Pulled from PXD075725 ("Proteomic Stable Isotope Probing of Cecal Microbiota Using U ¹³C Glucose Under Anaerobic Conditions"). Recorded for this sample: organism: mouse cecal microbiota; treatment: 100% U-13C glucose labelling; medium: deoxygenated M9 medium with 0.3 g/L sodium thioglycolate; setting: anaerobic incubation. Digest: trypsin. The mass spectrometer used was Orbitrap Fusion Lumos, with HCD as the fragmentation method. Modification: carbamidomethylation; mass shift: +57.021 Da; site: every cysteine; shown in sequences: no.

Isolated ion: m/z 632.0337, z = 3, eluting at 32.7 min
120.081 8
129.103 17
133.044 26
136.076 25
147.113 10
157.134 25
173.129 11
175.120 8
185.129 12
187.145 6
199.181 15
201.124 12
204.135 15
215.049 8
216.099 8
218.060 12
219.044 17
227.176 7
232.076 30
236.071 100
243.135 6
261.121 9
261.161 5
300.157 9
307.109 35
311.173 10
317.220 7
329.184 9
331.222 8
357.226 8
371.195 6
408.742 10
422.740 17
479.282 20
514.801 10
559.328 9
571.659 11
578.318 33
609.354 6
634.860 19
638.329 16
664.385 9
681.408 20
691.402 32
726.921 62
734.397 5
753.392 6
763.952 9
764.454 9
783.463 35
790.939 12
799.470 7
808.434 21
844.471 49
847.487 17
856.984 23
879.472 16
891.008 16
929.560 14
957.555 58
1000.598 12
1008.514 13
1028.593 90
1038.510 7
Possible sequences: {"ISQLALLPQGAVEKDRR": "99%"}
Modifications: none
Elemental formula: C82H144N26O25
Theoretical neutral mass: 1893.0796 Da
Precursor mass error: -0.2 ppm
Intensity explained: 24%
Residues the ladder does not order: P8-D15
Annotation: {"a(2)": 173.13, "y(1)": 175.12, "b(2)": 201.12, "int AVE": 300.16, "b(3)-H2O": 311.17, "b(3)": 329.18, "y(2)": 331.22, "y(10)++": 578.32, "y(11)++": 634.86, "y(12)++": 691.40, "y(13)++": 726.92, "y(14)++": 783.46, "y(15)++": 847.49, "y(16)++": 891.01}